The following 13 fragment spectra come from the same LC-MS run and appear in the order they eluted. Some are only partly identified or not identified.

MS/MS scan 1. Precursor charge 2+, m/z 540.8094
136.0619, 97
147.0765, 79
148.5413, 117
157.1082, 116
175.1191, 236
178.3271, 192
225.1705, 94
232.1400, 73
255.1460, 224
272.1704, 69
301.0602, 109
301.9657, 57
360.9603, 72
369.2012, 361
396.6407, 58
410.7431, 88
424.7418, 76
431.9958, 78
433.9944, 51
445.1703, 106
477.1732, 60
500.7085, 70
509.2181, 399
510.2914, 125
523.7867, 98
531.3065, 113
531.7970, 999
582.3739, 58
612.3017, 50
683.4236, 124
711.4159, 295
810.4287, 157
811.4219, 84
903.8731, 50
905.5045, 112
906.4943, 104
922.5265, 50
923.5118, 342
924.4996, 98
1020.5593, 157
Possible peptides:
1) RLVVNEHGR with an M+1 precursor (0.99)
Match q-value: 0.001
What each peak is: y1+ (175.1191), y2+ (232.1400), y3+ (369.2012), y7+ (810.4287), y8+ (923.5118), b5+ (582.3739), b6+ (711.4159), b7++ (424.7418), b8+ (905.5045), y1-H2O+ (157.1082), y8-NH3+ (906.4943), a6+ (683.4236), prec-H2O++ (531.3065), prec-NH3++ (531.7970)

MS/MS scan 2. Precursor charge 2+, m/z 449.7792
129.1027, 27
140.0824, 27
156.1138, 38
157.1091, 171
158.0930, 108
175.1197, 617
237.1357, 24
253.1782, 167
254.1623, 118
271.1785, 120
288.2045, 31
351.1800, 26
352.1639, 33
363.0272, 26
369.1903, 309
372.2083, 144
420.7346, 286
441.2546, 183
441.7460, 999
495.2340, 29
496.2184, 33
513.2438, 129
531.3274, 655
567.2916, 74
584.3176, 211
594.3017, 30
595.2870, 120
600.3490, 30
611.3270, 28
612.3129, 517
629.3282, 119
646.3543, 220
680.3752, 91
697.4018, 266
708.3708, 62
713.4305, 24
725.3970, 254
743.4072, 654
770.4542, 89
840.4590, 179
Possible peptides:
1) KGLVQPTR (0.70)
2) something unlisted (0.30)
What each peak is: y1+ (175.1197), y5+ (600.3490), y6+ (713.4305), y7+ (770.4542), y1-H2O+ (157.1091), y1-NH3+ (158.0930)

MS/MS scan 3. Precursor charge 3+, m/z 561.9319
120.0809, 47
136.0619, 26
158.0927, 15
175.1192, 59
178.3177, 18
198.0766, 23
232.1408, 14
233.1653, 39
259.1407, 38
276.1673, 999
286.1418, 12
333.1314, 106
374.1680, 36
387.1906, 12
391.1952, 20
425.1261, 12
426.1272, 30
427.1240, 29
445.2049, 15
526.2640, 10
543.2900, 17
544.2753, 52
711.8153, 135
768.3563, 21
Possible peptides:
1) FISNRPC[Propionamide]ASC[Propionamide]EGTR with an M+1 precursor (0.75)
2) something unlisted (0.25)
What each peak is: y1+ (175.1192), y2+ (276.1673), y12++ (711.8153), y13++ (768.3563), y1-NH3+ (158.0927), y2-NH3+ (259.1407), b4-NH3+ (445.2049), a2+ (233.1653), imm F (120.0809)

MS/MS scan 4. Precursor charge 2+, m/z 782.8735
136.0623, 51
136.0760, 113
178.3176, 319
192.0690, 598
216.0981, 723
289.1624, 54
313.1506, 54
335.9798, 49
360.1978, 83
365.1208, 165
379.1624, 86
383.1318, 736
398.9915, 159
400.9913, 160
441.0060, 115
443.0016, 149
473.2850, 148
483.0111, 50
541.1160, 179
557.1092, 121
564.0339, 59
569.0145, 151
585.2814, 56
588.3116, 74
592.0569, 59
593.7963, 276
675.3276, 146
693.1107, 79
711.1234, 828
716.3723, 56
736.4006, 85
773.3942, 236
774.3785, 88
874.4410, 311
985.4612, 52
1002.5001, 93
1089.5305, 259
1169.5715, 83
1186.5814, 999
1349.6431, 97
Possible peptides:
1) TNYPSQTGQDLANR (0.99)
Error: +3.0 ppm; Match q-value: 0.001
What each peak is: y2+ (289.1624), y3+ (360.1978), y4+ (473.2850), y5+ (588.3116), y6+ (716.3723), y7+ (773.3942), y8+ (874.4410), y9+ (1002.5001), y10+ (1089.5305), y11+ (1186.5814), y11++ (593.7963), y12+ (1349.6431), y12++ (675.3276), b2+ (216.0981), b3+ (379.1624), y11-NH3++ (585.2814), int PSQ (313.1506), imm Y (136.0760)

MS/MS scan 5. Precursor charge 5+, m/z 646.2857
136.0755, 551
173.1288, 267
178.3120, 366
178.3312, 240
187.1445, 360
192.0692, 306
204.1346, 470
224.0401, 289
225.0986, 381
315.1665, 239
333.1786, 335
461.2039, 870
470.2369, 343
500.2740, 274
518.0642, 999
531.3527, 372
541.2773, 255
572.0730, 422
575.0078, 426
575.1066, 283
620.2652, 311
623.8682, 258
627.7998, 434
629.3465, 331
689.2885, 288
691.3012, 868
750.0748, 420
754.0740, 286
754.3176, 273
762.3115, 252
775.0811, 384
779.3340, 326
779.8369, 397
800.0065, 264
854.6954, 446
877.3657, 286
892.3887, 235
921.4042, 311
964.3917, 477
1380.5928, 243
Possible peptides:
1) LTN[Deamidated]HSLYLYGHC[Propionamide]AEGDC[Propionamide]REDEHAHEGK (0.85)
2) something unlisted (0.15)
Error: +2.7 ppm
What each peak is: y2+ (204.1346), y3+ (333.1786), y4+ (470.2369), y5+ (541.2773), y11++ (691.3012), y11+++ (461.2039), y15++ (877.3657), y16++ (964.3917), y19+++ (762.3115), y20+++ (800.0065), y3-H2O+ (315.1665), a2+ (187.1445), imm Y (136.0755)

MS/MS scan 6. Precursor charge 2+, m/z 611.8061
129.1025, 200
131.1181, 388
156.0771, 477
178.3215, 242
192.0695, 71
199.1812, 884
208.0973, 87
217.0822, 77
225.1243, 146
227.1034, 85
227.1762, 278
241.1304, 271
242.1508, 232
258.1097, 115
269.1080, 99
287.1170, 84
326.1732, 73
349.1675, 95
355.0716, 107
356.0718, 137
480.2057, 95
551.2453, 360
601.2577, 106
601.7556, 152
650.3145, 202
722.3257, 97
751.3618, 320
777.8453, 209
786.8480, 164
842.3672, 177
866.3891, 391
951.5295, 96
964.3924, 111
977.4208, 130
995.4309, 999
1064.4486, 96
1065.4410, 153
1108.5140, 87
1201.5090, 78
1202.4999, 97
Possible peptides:
1) LIEDTVAMC[Propionamide]R with an M+1 precursor (0.99)
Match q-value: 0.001
What each peak is: y2+ (349.1675), y3+ (480.2057), y4+ (551.2453), y5+ (650.3145), y6+ (751.3618), y7+ (866.3891), y8+ (995.4309), y9+ (1108.5140), b2+ (227.1762), y8-H2O+ (977.4208), a2+ (199.1812), int DT (217.0822)

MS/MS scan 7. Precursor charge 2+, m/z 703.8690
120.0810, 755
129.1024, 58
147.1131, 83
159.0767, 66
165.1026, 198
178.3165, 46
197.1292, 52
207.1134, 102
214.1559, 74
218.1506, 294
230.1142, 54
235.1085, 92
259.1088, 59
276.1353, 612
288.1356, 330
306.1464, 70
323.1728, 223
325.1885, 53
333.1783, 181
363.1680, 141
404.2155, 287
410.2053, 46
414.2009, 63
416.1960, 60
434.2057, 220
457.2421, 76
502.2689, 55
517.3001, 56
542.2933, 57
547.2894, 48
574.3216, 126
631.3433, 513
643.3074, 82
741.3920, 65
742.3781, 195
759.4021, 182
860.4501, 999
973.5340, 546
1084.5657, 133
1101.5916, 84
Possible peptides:
1) ASFQITQGGIADAK (0.99)
Error: +2.3 ppm; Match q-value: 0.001
What each peak is: y1+ (147.1131), y2+ (218.1506), y3+ (333.1783), y4+ (404.2155), y5+ (517.3001), y6+ (574.3216), y7+ (631.3433), y8+ (759.4021), y9+ (860.4501), y10+ (973.5340), y11+ (1101.5916), b2+ (159.0767), b3+ (306.1464), b4+ (434.2057), b5+ (547.2894), y1-H2O+ (129.1024), y8-H2O+ (741.3920), y8-NH3+ (742.3781), y11-NH3+ (1084.5657), y11-H2O++ (542.2933), b3-H2O+ (288.1356), b4-H2O+ (416.1960), int SF-CO (207.1134), int TQ (230.1142), int SF (235.1085), int FQ (276.1353), int SFQ (363.1680), imm F (120.0810)

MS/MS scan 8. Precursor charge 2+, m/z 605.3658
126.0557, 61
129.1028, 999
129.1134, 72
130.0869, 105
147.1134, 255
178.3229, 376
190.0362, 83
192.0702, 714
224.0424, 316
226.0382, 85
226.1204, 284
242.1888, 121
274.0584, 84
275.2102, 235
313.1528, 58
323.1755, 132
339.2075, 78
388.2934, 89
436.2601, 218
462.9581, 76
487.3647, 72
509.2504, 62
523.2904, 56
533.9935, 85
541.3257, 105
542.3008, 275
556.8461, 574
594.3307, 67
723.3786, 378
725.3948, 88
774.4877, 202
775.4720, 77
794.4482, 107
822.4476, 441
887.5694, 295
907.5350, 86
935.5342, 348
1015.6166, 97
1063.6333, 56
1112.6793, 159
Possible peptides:
1) PPQISAEVLKK (0.99)
Error: +3.4 ppm; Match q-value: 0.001
What each peak is: y1+ (147.1134), y2+ (275.2102), y3+ (388.2934), y4+ (487.3647), y7+ (774.4877), y8+ (887.5694), y9+ (1015.6166), y10+ (1112.6793), y10++ (556.8461), b3+ (323.1755), b4+ (436.2601), b5+ (523.2904), b6+ (594.3307), b7+ (723.3786), b8+ (822.4476), b9+ (935.5342), b10+ (1063.6333), y1-H2O+ (129.1028), y1-NH3+ (130.0869), a8+ (794.4482), a9+ (907.5350), int PQ (226.1204), int LK (242.1888), int PQI (339.2075)

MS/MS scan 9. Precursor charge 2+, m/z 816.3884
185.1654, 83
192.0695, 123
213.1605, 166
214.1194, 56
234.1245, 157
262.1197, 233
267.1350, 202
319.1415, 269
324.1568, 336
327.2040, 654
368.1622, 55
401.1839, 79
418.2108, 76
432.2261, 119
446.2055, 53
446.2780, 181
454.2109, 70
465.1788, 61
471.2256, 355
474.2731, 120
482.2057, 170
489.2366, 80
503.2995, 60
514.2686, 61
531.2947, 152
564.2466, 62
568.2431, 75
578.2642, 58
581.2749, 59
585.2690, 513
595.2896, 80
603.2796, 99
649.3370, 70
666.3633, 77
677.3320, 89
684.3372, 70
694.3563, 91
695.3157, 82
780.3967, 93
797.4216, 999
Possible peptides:
1) YYQAADDILQTC[Propionamide]R with an M+1 precursor (0.60)
2) IYRPDDYGYGAWR (0.15)
3) something unlisted (0.25)
What each peak is (best match): y4+ (578.2642)

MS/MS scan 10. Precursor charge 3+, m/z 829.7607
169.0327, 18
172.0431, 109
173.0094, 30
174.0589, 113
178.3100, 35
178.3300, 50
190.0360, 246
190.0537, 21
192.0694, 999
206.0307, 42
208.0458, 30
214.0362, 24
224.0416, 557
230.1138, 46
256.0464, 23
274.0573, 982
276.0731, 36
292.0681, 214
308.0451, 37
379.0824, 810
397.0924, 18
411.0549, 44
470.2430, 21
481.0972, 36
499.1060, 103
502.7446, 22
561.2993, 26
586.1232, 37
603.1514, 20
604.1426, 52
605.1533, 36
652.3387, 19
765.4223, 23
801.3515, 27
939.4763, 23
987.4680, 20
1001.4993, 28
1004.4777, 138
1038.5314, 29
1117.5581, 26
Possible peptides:
1) TQLAHTLC[Propionamide]VTTQLPTNMKGGN[Deamidated]GK with an M+2 precursor (0.40)
2) something unlisted (0.60)
What each peak is: y6+ (561.2993), y10+ (1004.4777), y10++ (502.7446), y11+ (1117.5581), b2+ (230.1138), b6+ (652.3387), b7+ (765.4223), b8+ (939.4763), b8++ (470.2430), b9+ (1038.5314), y10-NH3+ (987.4680)

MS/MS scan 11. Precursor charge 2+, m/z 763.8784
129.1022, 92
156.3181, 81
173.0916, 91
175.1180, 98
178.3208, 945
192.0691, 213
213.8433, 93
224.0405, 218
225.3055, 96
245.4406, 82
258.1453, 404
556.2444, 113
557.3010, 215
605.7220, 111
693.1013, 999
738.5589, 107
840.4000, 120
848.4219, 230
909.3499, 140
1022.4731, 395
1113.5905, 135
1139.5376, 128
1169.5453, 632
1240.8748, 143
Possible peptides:
1) TGVVFC[Propionamide]QYPEGVR with an M+1 precursor (0.99)
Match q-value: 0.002
What each peak is: y1+ (175.1180), y5+ (557.3010), y7+ (848.4219), y8+ (1022.4731), y9+ (1169.5453), b3+ (258.1453)

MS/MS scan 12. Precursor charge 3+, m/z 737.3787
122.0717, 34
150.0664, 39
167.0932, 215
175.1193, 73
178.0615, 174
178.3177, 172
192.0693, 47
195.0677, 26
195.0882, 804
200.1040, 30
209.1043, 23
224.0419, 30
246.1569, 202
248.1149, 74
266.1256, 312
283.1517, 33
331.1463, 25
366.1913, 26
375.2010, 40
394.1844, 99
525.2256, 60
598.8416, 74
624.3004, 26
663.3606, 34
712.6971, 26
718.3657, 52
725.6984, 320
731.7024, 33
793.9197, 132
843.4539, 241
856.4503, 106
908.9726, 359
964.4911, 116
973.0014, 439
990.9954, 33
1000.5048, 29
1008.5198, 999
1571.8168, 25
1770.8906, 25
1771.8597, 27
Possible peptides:
1) GHAQMVNFEALRPLAAEEAR (0.99)
Error: +3.6 ppm; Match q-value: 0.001
What each peak is: y1+ (175.1193), y2+ (246.1569), y3+ (375.2010), y8+ (856.4503), y11++ (598.8416), y12++ (663.3606), y14++ (793.9197), y15++ (843.4539), y16++ (908.9726), y17++ (973.0014), y18++ (1008.5198), y19+++ (718.3657), b2+ (195.0882), b3+ (266.1256), b4+ (394.1844), b5+ (525.2256), y17-NH3++ (964.4911), b3-H2O+ (248.1149), a2+ (167.0932), a4+ (366.1913), prec-NH3+++ (731.7024), int AQ (200.1040), int HA (209.1043), int AQM (331.1463)

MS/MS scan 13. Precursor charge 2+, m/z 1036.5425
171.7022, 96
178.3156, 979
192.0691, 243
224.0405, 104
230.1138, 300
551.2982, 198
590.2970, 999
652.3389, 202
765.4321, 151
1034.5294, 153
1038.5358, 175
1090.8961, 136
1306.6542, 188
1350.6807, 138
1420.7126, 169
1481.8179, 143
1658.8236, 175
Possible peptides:
1) TQLAHTLC[Propionamide]VTTQLPTNMK with an M+1 precursor (0.90)
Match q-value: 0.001
What each peak is: y5+ (590.2970), y11+ (1306.6542), b2+ (230.1138), b5+ (551.2982), b6+ (652.3389), b7+ (765.4321), b9+ (1038.5358), b12-H2O+ (1350.6807)

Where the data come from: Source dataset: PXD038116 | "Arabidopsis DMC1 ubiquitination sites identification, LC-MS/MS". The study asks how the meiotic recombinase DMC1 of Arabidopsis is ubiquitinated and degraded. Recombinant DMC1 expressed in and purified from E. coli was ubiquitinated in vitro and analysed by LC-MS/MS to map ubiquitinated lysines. In vitro ubiquitinated recombinant DMC1 reduced with DTT, alkylated with acrylamide, FASP trypsin digestion; nanoLC (EASY-nLC 1200, C18) on Orbitrap Fusion Lumos, data-dependent HCD MS/MS. Sample details: organism: Arabidopsis thaliana; material: recombinant DMC1 protein purified from Escherichia coli; treatment: in vitro ubiquitination assay. Digestion: trypsin. The measurements were made on Orbitrap Fusion Lumos.